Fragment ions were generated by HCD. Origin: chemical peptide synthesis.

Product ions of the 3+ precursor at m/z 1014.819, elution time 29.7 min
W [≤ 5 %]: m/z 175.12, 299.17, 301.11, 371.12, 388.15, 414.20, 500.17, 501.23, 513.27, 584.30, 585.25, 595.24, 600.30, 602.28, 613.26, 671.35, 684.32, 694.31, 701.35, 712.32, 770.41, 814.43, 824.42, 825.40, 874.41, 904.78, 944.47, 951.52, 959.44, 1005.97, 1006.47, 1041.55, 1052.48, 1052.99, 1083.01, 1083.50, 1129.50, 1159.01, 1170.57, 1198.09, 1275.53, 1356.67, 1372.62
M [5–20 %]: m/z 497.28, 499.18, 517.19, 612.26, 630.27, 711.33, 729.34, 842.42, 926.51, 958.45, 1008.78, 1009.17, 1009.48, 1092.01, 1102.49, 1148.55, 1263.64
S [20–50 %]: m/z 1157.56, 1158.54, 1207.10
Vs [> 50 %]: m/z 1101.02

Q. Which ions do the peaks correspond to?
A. y1 (175.12); y4 (497.28); y5 (584.30); y6 (671.35); y7 (770.41); y9 (926.51); y10 (1041.55); y11 (1170.57); y13 (1372.62); y16(2+) (874.41); y18(2+) (958.45); y20(2+) (1052.48); y21(2+) (1101.02); y22(2+) (1157.56); y23(2+) (1207.10); y24(2+) (1263.64); b5 (517.19); b6 (630.27); b7 (729.34); b8 (842.42); y21-H2O(2+) (1092.01); y22-H2O(2+) (1148.55); y23-H2O(2+) (1198.09); b4-H2O (371.12); b5-H2O (499.18); b5-NH3 (500.17); b6-H2O (612.26); b6-NH3 (613.26); b7-H2O (711.33); b7-NH3 (712.32); b8-H2O (824.42); b8-NH3 (825.40); b10-NH3 (1009.48); a6 (602.28); a7 (701.35); a8 (814.43); int GQL (299.17); int DGQ (301.11); int SDGQ (388.15); int DGQL (414.20)

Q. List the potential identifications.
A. ESDGQLVLPSTPAHTHSDEDGVVSSPPQR - 99%

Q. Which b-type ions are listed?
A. b5, b6, b7 and b8.

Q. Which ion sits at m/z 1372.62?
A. The signal at m/z 1372.62 corresponds to y13, namely the last 13 residues (SDEDGVVSSPPQR), charge 1+.